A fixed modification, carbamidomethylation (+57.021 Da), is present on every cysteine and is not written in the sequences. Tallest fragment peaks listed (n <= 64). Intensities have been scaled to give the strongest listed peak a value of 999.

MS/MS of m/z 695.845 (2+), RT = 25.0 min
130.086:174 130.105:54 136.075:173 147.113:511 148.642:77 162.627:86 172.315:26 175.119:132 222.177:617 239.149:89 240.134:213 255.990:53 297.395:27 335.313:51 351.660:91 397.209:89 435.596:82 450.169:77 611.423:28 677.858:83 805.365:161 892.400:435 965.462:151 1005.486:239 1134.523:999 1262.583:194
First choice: KQELSEAEQ(deam)ATR (confidence 0.90)
Formula: C56H95N17O24; Bond coverage: 6 of 11; Protein match: Complement C3 (C3, P01024); Protein positions: 428-439; Organism: Homo sapiens; Observed mass: 1389.675 Da; Order taken from the database: E6-T11
Peak identities:
175.119: y1
805.365: y7
892.400: y8
1005.486: y9
1134.523: y10
1262.583: y11
239.149: b2-H2O
240.134: b2-NH3

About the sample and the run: Sampled organism(s): Homo sapiens. Sample details: material: archaeological dental calculus. Digestion protease: trypsin. Run on Q Exactive.